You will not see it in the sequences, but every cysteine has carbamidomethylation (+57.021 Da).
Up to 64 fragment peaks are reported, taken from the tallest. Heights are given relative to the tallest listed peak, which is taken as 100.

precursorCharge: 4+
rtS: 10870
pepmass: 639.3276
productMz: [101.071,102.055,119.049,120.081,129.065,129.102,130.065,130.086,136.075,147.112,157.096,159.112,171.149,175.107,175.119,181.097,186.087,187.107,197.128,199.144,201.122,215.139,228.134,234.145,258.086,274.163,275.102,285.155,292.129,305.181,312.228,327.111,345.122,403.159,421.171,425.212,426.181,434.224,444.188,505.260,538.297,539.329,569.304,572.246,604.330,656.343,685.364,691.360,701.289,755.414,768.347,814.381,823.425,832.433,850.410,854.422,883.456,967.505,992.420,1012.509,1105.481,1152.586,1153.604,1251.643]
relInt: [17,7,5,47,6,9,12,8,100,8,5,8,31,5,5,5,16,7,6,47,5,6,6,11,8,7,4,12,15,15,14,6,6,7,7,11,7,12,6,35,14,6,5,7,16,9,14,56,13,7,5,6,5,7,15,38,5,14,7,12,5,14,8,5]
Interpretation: VVLPCSVQEYQVGQLYSVAEASK
Reliability: 99%
Explained intensity: 72%; Bonds covered: 17 of 22; Protein: Phosphatidylinositol transfer protein beta isoform (PITPNB, P48739); Position in protein: 9-31; Protein's organism: Homo sapiens
Ion assignments: 147.112: y1, 234.145: y2, 305.181: y3, 434.224: y4, 505.260: y5, 604.330: y6, 691.360: y7, 854.422: y8, 967.505: y9, 1152.586: y11, 1251.643: y12, 199.144: b2, 312.228: b3, 569.304: b5, 656.343: b6, 755.414: b7, 1012.509: b9, 129.102: y1-H2O, 130.086: y1-NH3, 171.149: a2, 157.096: internal-VG, 159.112: internal-SV-CO, 186.087: internal-GQ, 187.107: internal-SV, 228.134: internal-VQ, 285.155: internal-QVG, 292.129: internal-YQ, 327.111: internal-PCS-H2O, 345.122: internal-PCS, 403.159: internal-QEY-H2O, 421.171: internal-QEY, 444.188: internal-PCSV, 572.246: internal-PCSVQ, 701.289: internal-PCSVQE, 101.071: imm Q, 102.055: imm E, 136.075: imm Y

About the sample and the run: Derived from Homo sapiens. The sample: material: colorectal tissue, microdissected cells (FFPE); clinical group: adenoma. Digestion enzyme: trypsin. The technique used to fragment the peptides was HCD.